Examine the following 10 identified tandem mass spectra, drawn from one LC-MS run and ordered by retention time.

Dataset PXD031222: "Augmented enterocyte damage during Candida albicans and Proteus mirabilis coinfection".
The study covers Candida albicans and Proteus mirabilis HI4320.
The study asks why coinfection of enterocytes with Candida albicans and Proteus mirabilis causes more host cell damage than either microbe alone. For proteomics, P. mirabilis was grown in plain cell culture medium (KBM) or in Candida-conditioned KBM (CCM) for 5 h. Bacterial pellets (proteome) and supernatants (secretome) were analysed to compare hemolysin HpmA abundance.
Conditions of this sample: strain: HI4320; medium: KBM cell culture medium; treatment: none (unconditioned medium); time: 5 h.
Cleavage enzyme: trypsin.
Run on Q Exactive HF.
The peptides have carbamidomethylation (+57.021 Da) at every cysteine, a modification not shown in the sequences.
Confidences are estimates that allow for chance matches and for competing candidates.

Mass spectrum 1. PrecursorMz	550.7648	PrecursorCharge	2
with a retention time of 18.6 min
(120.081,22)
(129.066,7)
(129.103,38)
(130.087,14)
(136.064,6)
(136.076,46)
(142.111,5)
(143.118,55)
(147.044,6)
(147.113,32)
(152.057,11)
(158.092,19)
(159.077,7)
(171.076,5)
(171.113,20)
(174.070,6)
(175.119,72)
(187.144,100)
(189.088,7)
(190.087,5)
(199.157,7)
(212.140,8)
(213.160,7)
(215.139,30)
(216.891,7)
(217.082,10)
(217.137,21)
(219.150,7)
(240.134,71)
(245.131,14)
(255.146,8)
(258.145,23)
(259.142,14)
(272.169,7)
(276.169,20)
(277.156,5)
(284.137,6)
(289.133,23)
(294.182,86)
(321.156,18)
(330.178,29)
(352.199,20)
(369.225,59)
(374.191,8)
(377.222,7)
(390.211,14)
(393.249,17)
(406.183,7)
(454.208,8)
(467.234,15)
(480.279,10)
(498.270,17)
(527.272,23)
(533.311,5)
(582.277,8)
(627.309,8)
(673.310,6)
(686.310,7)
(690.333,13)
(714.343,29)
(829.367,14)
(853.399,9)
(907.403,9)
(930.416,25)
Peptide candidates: {"AVTDSEEPPR": 0.99}
Fragment ions:
(120.081,22) none
(129.066,7) none
(129.103,38) none
(130.087,14) none
(136.064,6) none
(136.076,46) none
(142.111,5) none
(143.118,55) a2
(147.044,6) none
(147.113,32) none
(152.057,11) none
(158.092,19) y1-NH3
(159.077,7) none
(171.076,5) none
(171.113,20) b2
(174.070,6) none
(175.119,72) y1
(187.144,100) none
(189.088,7) none
(190.087,5) none
(199.157,7) none
(212.140,8) none
(213.160,7) none
(215.139,30) none
(216.891,7) none
(217.082,10) none
(217.137,21) none
(219.150,7) none
(240.134,71) none
(245.131,14) none
(255.146,8) y2-NH3
(258.145,23) none
(259.142,14) none
(272.169,7) y2
(276.169,20) none
(277.156,5) none
(284.137,6) none
(289.133,23) none
(294.182,86) none
(321.156,18) none
(330.178,29) none
(352.199,20) y3-NH3
(369.225,59) y3
(374.191,8) none
(377.222,7) none
(390.211,14) none
(393.249,17) none
(406.183,7) y7-H2O²⁺
(454.208,8) none
(467.234,15) none
(480.279,10) none
(498.270,17) y4
(527.272,23) none
(533.311,5) none
(582.277,8) none
(627.309,8) y5
(673.310,6) none
(686.310,7) none
(690.333,13) none
(714.343,29) y6
(829.367,14) none
(853.399,9) none
(907.403,9) none
(930.416,25) y8

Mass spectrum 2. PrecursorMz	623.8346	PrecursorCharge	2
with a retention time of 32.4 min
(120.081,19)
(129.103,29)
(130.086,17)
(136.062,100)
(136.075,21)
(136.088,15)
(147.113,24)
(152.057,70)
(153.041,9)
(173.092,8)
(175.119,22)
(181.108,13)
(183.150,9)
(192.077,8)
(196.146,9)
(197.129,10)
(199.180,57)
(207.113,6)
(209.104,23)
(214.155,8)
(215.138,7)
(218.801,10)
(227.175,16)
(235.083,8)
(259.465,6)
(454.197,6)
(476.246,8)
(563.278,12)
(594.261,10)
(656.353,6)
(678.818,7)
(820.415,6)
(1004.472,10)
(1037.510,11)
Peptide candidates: {"LIEAGSLSNQSK": 0.90}
Fragment ions:
(120.081,19) none
(129.103,29) y1-H2O
(130.086,17) y1-NH3
(136.062,100) none
(136.075,21) none
(136.088,15) none
(147.113,24) y1
(152.057,70) none
(153.041,9) none
(173.092,8) none
(175.119,22) none
(181.108,13) none
(183.150,9) none
(192.077,8) none
(196.146,9) none
(197.129,10) none
(199.180,57) a2
(207.113,6) none
(209.104,23) none
(214.155,8) none
(215.138,7) none
(218.801,10) none
(227.175,16) b2
(235.083,8) none
(259.465,6) none
(454.197,6) none
(476.246,8) y4
(563.278,12) y5
(594.261,10) none
(656.353,6) none
(678.818,7) none
(820.415,6) y8
(1004.472,10) none
(1037.510,11) none

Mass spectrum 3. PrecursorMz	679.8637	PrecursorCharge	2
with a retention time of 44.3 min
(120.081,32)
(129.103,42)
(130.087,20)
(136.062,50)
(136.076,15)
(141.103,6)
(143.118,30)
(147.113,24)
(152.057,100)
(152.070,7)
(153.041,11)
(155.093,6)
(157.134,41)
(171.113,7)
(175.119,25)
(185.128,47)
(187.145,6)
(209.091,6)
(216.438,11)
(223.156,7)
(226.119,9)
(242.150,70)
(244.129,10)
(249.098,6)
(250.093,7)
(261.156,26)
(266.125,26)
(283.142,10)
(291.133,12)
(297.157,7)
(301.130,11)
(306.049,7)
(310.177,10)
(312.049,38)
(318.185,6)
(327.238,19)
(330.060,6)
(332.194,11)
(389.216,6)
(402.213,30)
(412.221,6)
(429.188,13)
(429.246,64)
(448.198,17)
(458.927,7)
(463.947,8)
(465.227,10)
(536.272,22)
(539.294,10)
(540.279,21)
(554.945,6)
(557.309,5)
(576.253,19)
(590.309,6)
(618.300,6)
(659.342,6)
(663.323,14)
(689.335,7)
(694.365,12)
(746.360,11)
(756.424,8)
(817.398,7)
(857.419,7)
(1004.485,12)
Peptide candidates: {"LAGIFYHQPANK": 0.99}
Fragment ions:
(120.081,32) imm F
(129.103,42) y1-H2O
(130.087,20) y1-NH3
(136.062,50) none
(136.076,15) imm Y
(141.103,6) none
(143.118,30) none
(147.113,24) y1
(152.057,100) none
(152.070,7) none
(153.041,11) none
(155.093,6) none
(157.134,41) a2
(171.113,7) none
(175.119,25) none
(185.128,47) b2
(187.145,6) none
(209.091,6) none
(216.438,11) none
(223.156,7) none
(226.119,9) none
(242.150,70) b3
(244.129,10) y2-NH3
(249.098,6) none
(250.093,7) none
(261.156,26) y2
(266.125,26) none
(283.142,10) PAN internal
(291.133,12) none
(297.157,7) QPA internal
(301.130,11) none
(306.049,7) none
(310.177,10) none
(312.049,38) none
(318.185,6) none
(327.238,19) none
(330.060,6) none
(332.194,11) y3
(389.216,6) AGIF internal
(402.213,30) none
(412.221,6) y4-NH3
(429.188,13) YHQ internal
(429.246,64) y4
(448.198,17) FYH internal
(458.927,7) none
(463.947,8) none
(465.227,10) none
(536.272,22) none
(539.294,10) none
(540.279,21) y5-NH3
(554.945,6) none
(557.309,5) y5
(576.253,19) FYHQ internal
(590.309,6) none
(618.300,6) none
(659.342,6) none
(663.323,14) none
(689.335,7) none
(694.365,12) y6
(746.360,11) none
(756.424,8) none
(817.398,7) none
(857.419,7) y7
(1004.485,12) y8

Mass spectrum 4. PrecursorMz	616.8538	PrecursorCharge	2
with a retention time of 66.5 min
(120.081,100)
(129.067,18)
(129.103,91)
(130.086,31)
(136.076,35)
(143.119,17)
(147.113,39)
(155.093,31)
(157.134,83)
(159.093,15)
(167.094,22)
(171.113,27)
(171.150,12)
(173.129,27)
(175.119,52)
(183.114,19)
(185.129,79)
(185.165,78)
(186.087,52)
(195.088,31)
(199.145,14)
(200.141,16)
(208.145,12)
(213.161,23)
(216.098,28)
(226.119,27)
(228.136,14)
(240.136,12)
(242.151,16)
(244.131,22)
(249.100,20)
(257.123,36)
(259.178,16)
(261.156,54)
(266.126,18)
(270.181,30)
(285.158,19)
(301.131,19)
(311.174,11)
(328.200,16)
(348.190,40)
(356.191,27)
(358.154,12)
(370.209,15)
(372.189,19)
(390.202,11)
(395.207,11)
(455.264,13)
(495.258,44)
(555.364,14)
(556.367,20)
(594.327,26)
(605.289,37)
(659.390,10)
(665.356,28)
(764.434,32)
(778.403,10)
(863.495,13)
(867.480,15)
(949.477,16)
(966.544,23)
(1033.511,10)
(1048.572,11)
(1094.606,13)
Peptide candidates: {"IAGQVVAVFSNK": 0.99}
Fragment ions:
(120.081,100) imm F
(129.067,18) none
(129.103,91) y1-H2O
(130.086,31) y1-NH3
(136.076,35) none
(143.119,17) none
(147.113,39) y1
(155.093,31) none
(157.134,83) a2
(159.093,15) none
(167.094,22) none
(171.113,27) none
(171.150,12) none
(173.129,27) none
(175.119,52) none
(183.114,19) none
(185.129,79) b2
(185.165,78) none
(186.087,52) none
(195.088,31) none
(199.145,14) none
(200.141,16) none
(208.145,12) none
(213.161,23) none
(216.098,28) none
(226.119,27) none
(228.136,14) none
(240.136,12) none
(242.151,16) b3
(244.131,22) y2-NH3
(249.100,20) none
(257.123,36) AGQ internal
(259.178,16) none
(261.156,54) y2
(266.126,18) none
(270.181,30) VVA internal
(285.158,19) GQV internal
(301.131,19) none
(311.174,11) none
(328.200,16) none
(348.190,40) y3
(356.191,27) AGQV internal
(358.154,12) none
(370.209,15) b4
(372.189,19) none
(390.202,11) none
(395.207,11) none
(455.264,13) none
(495.258,44) y4
(555.364,14) none
(556.367,20) none
(594.327,26) y5
(605.289,37) none
(659.390,10) none
(665.356,28) y6
(764.434,32) y7
(778.403,10) none
(863.495,13) y8
(867.480,15) none
(949.477,16) none
(966.544,23) none
(1033.511,10) none
(1048.572,11) y10
(1094.606,13) none

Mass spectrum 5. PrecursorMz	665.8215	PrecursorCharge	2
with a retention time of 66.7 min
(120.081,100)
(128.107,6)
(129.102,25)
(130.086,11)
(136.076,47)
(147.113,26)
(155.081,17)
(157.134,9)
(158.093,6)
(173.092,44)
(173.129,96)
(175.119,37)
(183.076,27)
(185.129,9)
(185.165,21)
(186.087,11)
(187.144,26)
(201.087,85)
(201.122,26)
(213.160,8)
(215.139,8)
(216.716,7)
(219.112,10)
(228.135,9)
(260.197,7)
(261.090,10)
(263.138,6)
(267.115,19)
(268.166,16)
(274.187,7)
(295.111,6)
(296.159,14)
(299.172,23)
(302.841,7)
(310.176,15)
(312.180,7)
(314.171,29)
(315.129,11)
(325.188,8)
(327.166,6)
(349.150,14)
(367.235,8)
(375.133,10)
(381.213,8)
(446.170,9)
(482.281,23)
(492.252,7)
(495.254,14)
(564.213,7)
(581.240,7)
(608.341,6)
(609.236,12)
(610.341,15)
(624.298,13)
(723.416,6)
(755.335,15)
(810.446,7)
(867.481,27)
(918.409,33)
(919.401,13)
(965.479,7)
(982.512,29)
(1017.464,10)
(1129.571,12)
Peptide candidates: {"EALVYMENAYK": 0.99}
Fragment ions:
(120.081,100) none
(128.107,6) none
(129.102,25) y1-H2O
(130.086,11) y1-NH3
(136.076,47) imm Y
(147.113,26) y1
(155.081,17) none
(157.134,9) none
(158.093,6) none
(173.092,44) a2
(173.129,96) none
(175.119,37) none
(183.076,27) b2-H2O
(185.129,9) none
(185.165,21) none
(186.087,11) none
(187.144,26) none
(201.087,85) b2
(201.122,26) none
(213.160,8) none
(215.139,8) none
(216.716,7) none
(219.112,10) none
(228.135,9) none
(260.197,7) none
(261.090,10) none
(263.138,6) none
(267.115,19) none
(268.166,16) none
(274.187,7) none
(295.111,6) none
(296.159,14) b3-H2O
(299.172,23) none
(302.841,7) none
(310.176,15) y2
(312.180,7) none
(314.171,29) b3
(315.129,11) ENA internal
(325.188,8) none
(327.166,6) none
(349.150,14) NAY internal
(367.235,8) none
(375.133,10) MEN internal
(381.213,8) y3
(446.170,9) MENA internal
(482.281,23) none
(492.252,7) none
(495.254,14) y4
(564.213,7) none
(581.240,7) none
(608.341,6) none
(609.236,12) none
(610.341,15) none
(624.298,13) y5
(723.416,6) none
(755.335,15) y6
(810.446,7) none
(867.481,27) none
(918.409,33) y7
(919.401,13) none
(965.479,7) none
(982.512,29) none
(1017.464,10) y8
(1129.571,12) none

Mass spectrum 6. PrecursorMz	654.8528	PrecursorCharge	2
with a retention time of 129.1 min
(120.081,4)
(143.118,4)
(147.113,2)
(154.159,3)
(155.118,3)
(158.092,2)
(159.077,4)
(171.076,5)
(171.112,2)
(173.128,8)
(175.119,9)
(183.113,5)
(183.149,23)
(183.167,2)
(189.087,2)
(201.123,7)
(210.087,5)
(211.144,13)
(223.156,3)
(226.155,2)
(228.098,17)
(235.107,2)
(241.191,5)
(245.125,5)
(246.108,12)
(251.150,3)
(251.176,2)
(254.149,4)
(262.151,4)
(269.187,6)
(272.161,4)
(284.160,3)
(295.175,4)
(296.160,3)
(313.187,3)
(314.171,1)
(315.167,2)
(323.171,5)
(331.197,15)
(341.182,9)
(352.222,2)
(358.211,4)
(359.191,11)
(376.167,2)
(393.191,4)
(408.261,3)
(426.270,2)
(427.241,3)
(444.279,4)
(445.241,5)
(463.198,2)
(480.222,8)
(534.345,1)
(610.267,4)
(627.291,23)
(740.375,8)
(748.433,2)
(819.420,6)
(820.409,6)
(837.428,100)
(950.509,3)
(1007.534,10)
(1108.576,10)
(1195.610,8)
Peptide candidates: {"ISTGLPIFSMSR": 0.99}
Fragment ions:
(120.081,4) imm F
(143.118,4) GL-CO internal
(147.113,2) none
(154.159,3) none
(155.118,3) none
(158.092,2) y1-NH3
(159.077,4) TG internal
(171.076,5) ST-H2O internal
(171.112,2) GL internal
(173.128,8) a2
(175.119,9) y1
(183.113,5) b2-H2O
(183.149,23) LP-CO internal
(183.167,2) none
(189.087,2) ST internal
(201.123,7) b2
(210.087,5) none
(211.144,13) LP internal
(223.156,3) none
(226.155,2) none
(228.098,17) STG-H2O internal
(235.107,2) FS internal
(241.191,5) none
(245.125,5) y2-NH3
(246.108,12) STG internal
(251.150,3) none
(251.176,2) none
(254.149,4) TGL-H2O internal
(262.151,4) y2
(269.187,6) none
(272.161,4) TGL internal
(284.160,3) b3-H2O
(295.175,4) none
(296.160,3) none
(313.187,3) none
(314.171,1) none
(315.167,2) none
(323.171,5) none
(331.197,15) a4
(341.182,9) b4-H2O
(352.222,2) none
(358.211,4) PIF internal
(359.191,11) b4
(376.167,2) y3-NH3
(393.191,4) y3
(408.261,3) none
(426.270,2) none
(427.241,3) none
(444.279,4) none
(445.241,5) PIFS internal
(463.198,2) y4-NH3
(480.222,8) y4
(534.345,1) none
(610.267,4) y5-NH3
(627.291,23) y5
(740.375,8) y6
(748.433,2) none
(819.420,6) y7-H2O
(820.409,6) none
(837.428,100) y7
(950.509,3) y8
(1007.534,10) y9
(1108.576,10) y10
(1195.610,8) y11

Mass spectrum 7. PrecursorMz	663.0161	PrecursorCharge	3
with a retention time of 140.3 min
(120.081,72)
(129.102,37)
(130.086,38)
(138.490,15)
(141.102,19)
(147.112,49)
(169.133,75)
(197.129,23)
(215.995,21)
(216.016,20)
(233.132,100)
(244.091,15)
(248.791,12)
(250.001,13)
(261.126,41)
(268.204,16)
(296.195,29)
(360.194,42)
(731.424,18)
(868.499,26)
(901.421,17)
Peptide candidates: {"M[Oxidation]LVFGQDQAIHALAESIK": 0.90}
Fragment ions:
(120.081,72) imm F
(129.102,37) y1-H2O
(130.086,38) y1-NH3
(138.490,15) none
(141.102,19) none
(147.112,49) y1
(169.133,75) none
(197.129,23) b2-CH4SO
(215.995,21) none
(216.016,20) none
(233.132,100) a2
(244.091,15) QD internal
(248.791,12) none
(250.001,13) none
(261.126,41) b2
(268.204,16) none
(296.195,29) b3-CH4SO
(360.194,42) b3
(731.424,18) y7
(868.499,26) none
(901.421,17) none

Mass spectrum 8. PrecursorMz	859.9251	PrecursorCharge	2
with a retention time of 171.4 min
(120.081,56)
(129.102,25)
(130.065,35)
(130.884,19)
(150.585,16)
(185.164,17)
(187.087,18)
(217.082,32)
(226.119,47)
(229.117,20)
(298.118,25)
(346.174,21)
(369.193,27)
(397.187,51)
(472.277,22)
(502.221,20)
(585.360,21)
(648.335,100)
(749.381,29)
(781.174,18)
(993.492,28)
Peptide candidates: {"[Gln->pyro-Glu]-QWVIDTPFTPQFEK": 0.90}
Fragment ions:
(120.081,56) imm F
(129.102,25) y1-H2O
(130.065,35) none
(130.884,19) none
(150.585,16) none
(185.164,17) none
(187.087,18) none
(217.082,32) DT internal
(226.119,47) PQ internal
(229.117,20) ID internal
(298.118,25) b2
(346.174,21) TPF internal
(369.193,27) a3
(397.187,51) b3
(472.277,22) none
(502.221,20) none
(585.360,21) none
(648.335,100) y5
(749.381,29) y6
(781.174,18) none
(993.492,28) y8

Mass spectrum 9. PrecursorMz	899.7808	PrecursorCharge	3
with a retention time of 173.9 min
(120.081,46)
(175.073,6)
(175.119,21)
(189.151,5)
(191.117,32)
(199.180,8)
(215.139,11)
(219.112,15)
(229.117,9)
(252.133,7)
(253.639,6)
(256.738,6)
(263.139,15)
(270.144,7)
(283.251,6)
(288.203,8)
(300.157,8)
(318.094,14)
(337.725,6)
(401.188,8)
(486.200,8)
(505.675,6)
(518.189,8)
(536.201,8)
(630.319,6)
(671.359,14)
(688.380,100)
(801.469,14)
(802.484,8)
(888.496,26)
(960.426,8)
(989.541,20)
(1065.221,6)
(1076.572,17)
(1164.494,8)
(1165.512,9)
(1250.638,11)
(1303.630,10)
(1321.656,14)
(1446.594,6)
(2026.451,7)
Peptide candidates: {"AFSDDIDTLDALVASSSTSIPTAMLR": 0.90}
Fragment ions:
(120.081,46) imm F
(175.073,6) SS internal
(175.119,21) y1
(189.151,5) none
(191.117,32) a2
(199.180,8) none
(215.139,11) TL internal
(219.112,15) b2
(229.117,9) DI internal
(252.133,7) PTA-H2O internal
(253.639,6) none
(256.738,6) none
(263.139,15) none
(270.144,7) PTA internal
(283.251,6) none
(288.203,8) y2
(300.157,8) LDA internal
(318.094,14) SDD internal
(337.725,6) none
(401.188,8) PTAM internal
(486.200,8) none
(505.675,6) none
(518.189,8) b5-H2O
(536.201,8) b5
(630.319,6) none
(671.359,14) y6-NH3
(688.380,100) y6
(801.469,14) y7
(802.484,8) none
(888.496,26) y8
(960.426,8) b9-H2O
(989.541,20) y9
(1065.221,6) none
(1076.572,17) y10
(1164.494,8) b11
(1165.512,9) none
(1250.638,11) y12
(1303.630,10) none
(1321.656,14) y13
(1446.594,6) none
(2026.451,7) none

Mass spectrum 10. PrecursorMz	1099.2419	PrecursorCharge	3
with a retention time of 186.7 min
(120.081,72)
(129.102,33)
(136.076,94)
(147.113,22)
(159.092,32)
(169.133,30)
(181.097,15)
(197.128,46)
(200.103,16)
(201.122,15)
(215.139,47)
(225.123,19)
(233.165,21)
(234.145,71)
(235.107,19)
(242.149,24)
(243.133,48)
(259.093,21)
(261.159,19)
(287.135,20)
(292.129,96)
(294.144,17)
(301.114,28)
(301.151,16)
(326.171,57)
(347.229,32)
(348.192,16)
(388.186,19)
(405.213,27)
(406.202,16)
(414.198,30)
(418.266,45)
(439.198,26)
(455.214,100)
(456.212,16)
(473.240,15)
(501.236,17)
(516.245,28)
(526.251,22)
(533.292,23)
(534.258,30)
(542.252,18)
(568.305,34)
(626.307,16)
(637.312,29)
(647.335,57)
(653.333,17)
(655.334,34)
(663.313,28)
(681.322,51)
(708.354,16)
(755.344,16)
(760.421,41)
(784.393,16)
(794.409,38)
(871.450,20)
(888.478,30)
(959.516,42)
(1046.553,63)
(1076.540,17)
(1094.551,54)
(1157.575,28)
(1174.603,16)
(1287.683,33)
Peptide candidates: {"EIYQFITQAPVEEISFILQSAQLNDALSK": 0.99}
Fragment ions:
(120.081,72) imm F
(129.102,33) y1-H2O
(136.076,94) imm Y
(147.113,22) y1
(159.092,32) none
(169.133,30) PV-CO internal
(181.097,15) none
(197.128,46) PV internal
(200.103,16) QA internal
(201.122,15) y4-NH3²⁺
(215.139,47) a2
(225.123,19) b2-H2O
(233.165,21) FI-CO internal
(234.145,71) y2
(235.107,19) SF internal
(242.149,24) LQ internal
(243.133,48) b2
(259.093,21) EE internal
(261.159,19) FI internal
(287.135,20) QSA internal
(292.129,96) YQ internal
(294.144,17) none
(301.114,28) NDA internal
(301.151,16) TQA internal
(326.171,57) PVE internal
(347.229,32) y3
(348.192,16) ISF internal
(388.186,19) b3-H2O
(405.213,27) IYQ internal
(406.202,16) none
(414.198,30) LNDA internal
(418.266,45) y4
(439.198,26) YQF internal
(455.214,100) PVEE internal
(456.212,16) none
(473.240,15) none
(501.236,17) none
(516.245,28) b4-H2O
(526.251,22) none
(533.292,23) y5
(534.258,30) b4
(542.252,18) none
(568.305,34) none
(626.307,16) none
(637.312,29) none
(647.335,57) y6
(653.333,17) a5
(655.334,34) PVEEIS internal
(663.313,28) b5-H2O
(681.322,51) b5
(708.354,16) none
(755.344,16) none
(760.421,41) y7
(784.393,16) none
(794.409,38) b6
(871.450,20) y8-NH3
(888.478,30) y8
(959.516,42) y9
(1046.553,63) y10
(1076.540,17) b9-H2O
(1094.551,54) b9
(1157.575,28) y11-NH3
(1174.603,16) y11
(1287.683,33) y12